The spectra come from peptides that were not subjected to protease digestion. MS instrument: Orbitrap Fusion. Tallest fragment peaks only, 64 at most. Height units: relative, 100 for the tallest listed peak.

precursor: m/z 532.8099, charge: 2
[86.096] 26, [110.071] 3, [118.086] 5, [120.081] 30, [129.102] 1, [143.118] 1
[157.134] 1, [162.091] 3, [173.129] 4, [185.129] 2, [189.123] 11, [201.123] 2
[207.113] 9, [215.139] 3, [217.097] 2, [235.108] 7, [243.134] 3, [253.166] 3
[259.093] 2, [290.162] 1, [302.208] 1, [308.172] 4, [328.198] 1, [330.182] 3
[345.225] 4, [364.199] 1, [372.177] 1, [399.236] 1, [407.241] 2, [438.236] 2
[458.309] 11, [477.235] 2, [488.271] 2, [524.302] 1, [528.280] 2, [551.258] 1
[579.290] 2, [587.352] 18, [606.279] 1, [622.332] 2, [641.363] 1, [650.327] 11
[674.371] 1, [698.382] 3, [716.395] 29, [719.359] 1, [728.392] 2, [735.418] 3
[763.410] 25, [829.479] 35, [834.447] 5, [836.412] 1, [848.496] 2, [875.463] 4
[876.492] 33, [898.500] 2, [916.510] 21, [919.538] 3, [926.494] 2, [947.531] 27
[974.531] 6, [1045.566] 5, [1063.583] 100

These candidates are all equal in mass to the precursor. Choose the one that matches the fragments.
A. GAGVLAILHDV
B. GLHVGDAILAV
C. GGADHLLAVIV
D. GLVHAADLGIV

B; GLHVGDAILAV. For the b and y ions, the match counts are 2 for A, 10 for B, 4 for C and 4 for D.

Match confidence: 0.99
Peaks accounted for:
86.096  Imm-L/I
110.071  Imm-H
118.086  y1
143.118  a2
189.123  y2
290.162  b3-H2O
302.208  y3
308.172  b3
407.241  b4
579.290  b6
622.332  a7
650.327  b7
735.418  a8
763.410  b8
848.496  a9
876.492  b9
919.538  a10
947.531  b10